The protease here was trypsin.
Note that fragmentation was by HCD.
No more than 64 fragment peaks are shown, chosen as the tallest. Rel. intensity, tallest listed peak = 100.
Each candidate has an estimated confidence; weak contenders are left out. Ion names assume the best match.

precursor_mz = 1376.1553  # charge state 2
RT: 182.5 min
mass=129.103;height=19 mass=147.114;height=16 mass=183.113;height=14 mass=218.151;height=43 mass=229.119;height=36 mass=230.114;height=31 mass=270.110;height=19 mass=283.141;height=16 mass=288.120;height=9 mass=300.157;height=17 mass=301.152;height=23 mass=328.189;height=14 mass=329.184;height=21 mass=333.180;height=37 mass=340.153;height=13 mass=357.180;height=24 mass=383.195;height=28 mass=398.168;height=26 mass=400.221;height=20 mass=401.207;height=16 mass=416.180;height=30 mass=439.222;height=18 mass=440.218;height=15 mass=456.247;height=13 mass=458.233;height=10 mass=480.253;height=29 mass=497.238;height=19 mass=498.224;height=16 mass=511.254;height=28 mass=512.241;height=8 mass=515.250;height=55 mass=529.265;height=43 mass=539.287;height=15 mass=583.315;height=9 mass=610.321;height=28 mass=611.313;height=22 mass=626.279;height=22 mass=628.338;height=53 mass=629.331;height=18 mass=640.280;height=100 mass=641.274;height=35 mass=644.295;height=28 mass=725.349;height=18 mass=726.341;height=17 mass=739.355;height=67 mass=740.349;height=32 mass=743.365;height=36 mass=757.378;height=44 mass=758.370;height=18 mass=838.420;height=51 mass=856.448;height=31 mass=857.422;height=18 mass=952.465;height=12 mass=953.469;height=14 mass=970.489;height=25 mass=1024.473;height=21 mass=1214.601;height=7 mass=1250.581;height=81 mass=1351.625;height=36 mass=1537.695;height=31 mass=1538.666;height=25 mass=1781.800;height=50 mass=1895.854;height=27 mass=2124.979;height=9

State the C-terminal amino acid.
Residue: lysine (K).

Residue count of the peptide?
A total of 25 residues.

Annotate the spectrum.
m/z 147.114: y1 +K
m/z 218.151: y2 +A
m/z 333.180: y3 +D
m/z 480.253: y4 +F
m/z 640.280: y5 +C[Carbamidomethyl]
m/z 739.355: y6 +V
m/z 838.420: y7 +V
m/z 1024.473: y9 +GQ[Deamidated]
m/z 1250.581: y11 +PE
m/z 1351.625: y12 +T
m/z 1537.695: y14 +GE
m/z 1781.800: y16 +PF
m/z 1895.854: y17 +N
m/z 229.119: b2 +ID
m/z 300.157: b3 +A
m/z 401.207: b4 +T
m/z 529.265: b5 +Q
m/z 628.338: b6 +V
m/z 757.378: b7 +E
m/z 856.448: b8 +V
m/z 970.489: b9 +N
m/z 1214.601: b11 +PF
m/z 129.103: y1-H2O
m/z 383.195: b4-H2O
m/z 511.254: b5-H2O
m/z 512.241: b5-NH3
m/z 610.321: b6-H2O
m/z 611.313: b6-NH3
m/z 740.349: b7-NH3
m/z 953.469: b9-NH3
m/z 230.114: int(TQ)
m/z 270.110: int(DAT-H2O)
m/z 283.141: int(ATQ-H2O)
m/z 288.120: int(DAT)
m/z 301.152: int(ATQ)
m/z 328.189: int(VEV)
m/z 329.184: int(TQV)
m/z 357.180: int(QVE)
m/z 400.221: int(ATQV)
m/z 416.180: int(DATQ)
m/z 440.218: int(EVNP)
m/z 456.247: int(QVEV)

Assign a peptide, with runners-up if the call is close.
- IDATQVEVNPFGETPEGQ[Deamidated]VVC[Carbamidomethyl]FDAK, probability 99%

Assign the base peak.
That's y5 at m/z 640.280, in other words the last 5 residues (CFDAK), charge 1+.

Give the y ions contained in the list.
y1, y2, y3, y4, y5, y6, y7, y9, y11, y12, y14, y16 and y17.

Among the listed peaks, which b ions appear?
b2, b3, b4, b5, b6, b7, b8, b9 and b11.